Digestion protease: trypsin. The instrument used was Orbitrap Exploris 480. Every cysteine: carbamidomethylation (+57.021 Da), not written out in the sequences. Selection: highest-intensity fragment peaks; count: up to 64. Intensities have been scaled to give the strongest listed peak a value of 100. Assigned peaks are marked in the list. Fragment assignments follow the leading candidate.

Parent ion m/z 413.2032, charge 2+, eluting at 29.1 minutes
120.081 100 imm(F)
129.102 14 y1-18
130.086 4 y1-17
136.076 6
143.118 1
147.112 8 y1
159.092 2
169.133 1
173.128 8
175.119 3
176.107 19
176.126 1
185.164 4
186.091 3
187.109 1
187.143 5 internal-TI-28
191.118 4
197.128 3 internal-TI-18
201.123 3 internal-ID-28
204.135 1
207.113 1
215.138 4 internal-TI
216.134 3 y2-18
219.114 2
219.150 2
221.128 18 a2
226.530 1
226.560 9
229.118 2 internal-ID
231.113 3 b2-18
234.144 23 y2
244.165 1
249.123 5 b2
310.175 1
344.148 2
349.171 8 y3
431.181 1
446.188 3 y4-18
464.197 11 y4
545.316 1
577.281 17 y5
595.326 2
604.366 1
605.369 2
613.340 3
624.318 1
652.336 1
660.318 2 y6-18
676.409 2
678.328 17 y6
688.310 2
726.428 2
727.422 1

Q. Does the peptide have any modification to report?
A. No, there is none to report.

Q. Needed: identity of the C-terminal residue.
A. Lysine, written K.

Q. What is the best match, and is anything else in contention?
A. FTIDDSK
Match probability: 99%

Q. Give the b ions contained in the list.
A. b2.

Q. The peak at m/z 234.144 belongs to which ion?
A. m/z: 234.144 | Ion: y2 | Description: the last 2 residues (SK), charge 1+